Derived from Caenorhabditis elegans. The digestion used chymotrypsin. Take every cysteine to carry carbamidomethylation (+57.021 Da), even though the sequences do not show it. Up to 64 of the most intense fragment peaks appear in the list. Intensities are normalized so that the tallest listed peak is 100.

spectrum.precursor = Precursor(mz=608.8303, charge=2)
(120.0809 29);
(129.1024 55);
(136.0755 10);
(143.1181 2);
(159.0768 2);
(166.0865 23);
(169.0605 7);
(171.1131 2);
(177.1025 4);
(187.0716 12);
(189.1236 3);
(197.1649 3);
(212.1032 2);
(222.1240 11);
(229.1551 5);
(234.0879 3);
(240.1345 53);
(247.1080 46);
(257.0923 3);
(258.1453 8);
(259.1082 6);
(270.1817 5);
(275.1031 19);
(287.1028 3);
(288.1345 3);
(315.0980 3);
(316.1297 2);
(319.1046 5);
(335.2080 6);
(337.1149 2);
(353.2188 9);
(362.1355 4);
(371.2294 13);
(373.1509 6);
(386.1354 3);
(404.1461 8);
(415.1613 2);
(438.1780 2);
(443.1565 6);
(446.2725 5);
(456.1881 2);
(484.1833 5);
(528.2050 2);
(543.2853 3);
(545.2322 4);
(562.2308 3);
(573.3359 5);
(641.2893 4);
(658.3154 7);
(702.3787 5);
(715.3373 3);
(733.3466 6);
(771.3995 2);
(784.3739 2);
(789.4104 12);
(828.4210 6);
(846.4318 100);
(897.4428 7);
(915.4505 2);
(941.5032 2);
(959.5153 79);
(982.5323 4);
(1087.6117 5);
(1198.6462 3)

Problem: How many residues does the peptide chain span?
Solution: The peptide is 11 residues long.

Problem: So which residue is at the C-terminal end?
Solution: The residue is leucine or isoleucine (L/I).

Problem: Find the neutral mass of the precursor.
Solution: Using (m/z − 1.00728) × 2, the mass is 1215.646 Da.

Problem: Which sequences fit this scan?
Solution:
- EKIGSERDLGL [0.99]

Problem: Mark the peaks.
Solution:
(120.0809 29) unassigned;
(129.1024 55) unassigned;
(136.0755 10) unassigned;
(143.1181 2) unassigned;
(159.0768 2) unassigned;
(166.0865 23) unassigned;
(169.0605 7) unassigned;
(171.1131 2) y2-H2O;
(177.1025 4) unassigned;
(187.0716 12) unassigned;
(189.1236 3) y2;
(197.1649 3) unassigned;
(212.1032 2) unassigned;
(222.1240 11) unassigned;
(229.1551 5) unassigned;
(234.0879 3) unassigned;
(240.1345 53) b2-H2O;
(247.1080 46) unassigned;
(257.0923 3) unassigned;
(258.1453 8) b2;
(259.1082 6) unassigned;
(270.1817 5) unassigned;
(275.1031 19) unassigned;
(287.1028 3) unassigned;
(288.1345 3) unassigned;
(315.0980 3) unassigned;
(316.1297 2) unassigned;
(319.1046 5) unassigned;
(335.2080 6) unassigned;
(337.1149 2) unassigned;
(353.2188 9) b3-H2O;
(362.1355 4) unassigned;
(371.2294 13) b3;
(373.1509 6) unassigned;
(386.1354 3) unassigned;
(404.1461 8) unassigned;
(415.1613 2) unassigned;
(438.1780 2) unassigned;
(443.1565 6) unassigned;
(446.2725 5) unassigned;
(456.1881 2) unassigned;
(484.1833 5) unassigned;
(528.2050 2) unassigned;
(543.2853 3) b10 2+;
(545.2322 4) unassigned;
(562.2308 3) unassigned;
(573.3359 5) y5;
(641.2893 4) unassigned;
(658.3154 7) unassigned;
(702.3787 5) y6;
(715.3373 3) unassigned;
(733.3466 6) unassigned;
(771.3995 2) y7-H2O;
(784.3739 2) unassigned;
(789.4104 12) y7;
(828.4210 6) y8-H2O;
(846.4318 100) y8;
(897.4428 7) b8-H2O;
(915.4505 2) b8;
(941.5032 2) y9-H2O;
(959.5153 79) y9;
(982.5323 4) unassigned;
(1087.6117 5) y10;
(1198.6462 3) unassigned